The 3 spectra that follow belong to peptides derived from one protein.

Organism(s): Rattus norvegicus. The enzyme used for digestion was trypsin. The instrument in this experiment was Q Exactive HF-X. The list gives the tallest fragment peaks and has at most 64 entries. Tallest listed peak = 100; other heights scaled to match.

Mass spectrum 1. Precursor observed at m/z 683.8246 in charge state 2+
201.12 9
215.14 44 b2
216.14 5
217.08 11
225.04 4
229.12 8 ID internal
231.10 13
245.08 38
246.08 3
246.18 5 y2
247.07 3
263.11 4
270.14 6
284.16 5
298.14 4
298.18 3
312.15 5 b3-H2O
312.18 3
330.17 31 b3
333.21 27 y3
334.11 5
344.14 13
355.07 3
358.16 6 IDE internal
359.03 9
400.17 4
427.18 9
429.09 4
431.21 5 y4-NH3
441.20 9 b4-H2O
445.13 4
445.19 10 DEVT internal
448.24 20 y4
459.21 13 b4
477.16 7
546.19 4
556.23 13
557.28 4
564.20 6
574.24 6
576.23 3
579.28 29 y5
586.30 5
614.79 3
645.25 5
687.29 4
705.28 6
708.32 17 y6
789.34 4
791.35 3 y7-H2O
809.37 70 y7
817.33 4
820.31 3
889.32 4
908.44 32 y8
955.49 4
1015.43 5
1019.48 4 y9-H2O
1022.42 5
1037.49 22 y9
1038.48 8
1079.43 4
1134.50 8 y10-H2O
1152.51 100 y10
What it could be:
1. TIDEVTEMDSVK (confidence 99%)

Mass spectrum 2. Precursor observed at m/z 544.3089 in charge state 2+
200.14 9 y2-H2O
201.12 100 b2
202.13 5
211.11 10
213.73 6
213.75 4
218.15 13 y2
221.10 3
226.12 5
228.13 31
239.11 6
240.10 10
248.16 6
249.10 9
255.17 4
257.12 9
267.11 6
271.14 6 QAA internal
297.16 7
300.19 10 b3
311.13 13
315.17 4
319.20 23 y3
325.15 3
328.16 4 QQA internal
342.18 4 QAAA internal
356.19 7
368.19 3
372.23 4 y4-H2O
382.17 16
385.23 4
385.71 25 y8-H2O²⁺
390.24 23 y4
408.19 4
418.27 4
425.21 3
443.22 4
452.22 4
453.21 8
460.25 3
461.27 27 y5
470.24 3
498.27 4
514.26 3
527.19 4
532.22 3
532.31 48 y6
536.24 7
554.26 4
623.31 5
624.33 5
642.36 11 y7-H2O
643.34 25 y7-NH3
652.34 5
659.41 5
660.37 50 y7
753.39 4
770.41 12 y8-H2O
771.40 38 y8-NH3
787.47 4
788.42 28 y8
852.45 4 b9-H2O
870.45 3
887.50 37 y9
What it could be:
1. SIVQQAAATAK (confidence 99%)

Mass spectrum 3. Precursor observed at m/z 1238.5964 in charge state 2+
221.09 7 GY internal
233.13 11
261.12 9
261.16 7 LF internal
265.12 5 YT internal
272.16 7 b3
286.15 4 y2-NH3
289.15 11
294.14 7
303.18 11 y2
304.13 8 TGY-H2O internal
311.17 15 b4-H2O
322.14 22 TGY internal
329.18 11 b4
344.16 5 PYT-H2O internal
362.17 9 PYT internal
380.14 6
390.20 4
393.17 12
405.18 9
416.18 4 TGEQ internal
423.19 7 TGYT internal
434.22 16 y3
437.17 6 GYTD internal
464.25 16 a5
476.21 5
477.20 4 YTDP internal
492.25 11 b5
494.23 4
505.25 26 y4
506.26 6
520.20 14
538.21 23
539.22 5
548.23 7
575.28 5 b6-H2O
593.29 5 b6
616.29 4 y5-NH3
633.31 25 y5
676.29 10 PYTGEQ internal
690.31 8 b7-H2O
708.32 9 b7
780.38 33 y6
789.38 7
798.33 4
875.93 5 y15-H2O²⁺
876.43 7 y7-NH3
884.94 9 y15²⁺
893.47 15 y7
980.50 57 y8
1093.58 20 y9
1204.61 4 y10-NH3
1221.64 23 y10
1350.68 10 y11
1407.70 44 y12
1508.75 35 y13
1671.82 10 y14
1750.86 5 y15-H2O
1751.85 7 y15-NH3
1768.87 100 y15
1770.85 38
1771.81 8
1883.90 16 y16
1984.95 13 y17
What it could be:
1. AVTGYTDPYTGEQISLFQAMQR (confidence 99%)

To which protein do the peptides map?
Epiplakin 1 (Eppk1, A0A8I6AHY5).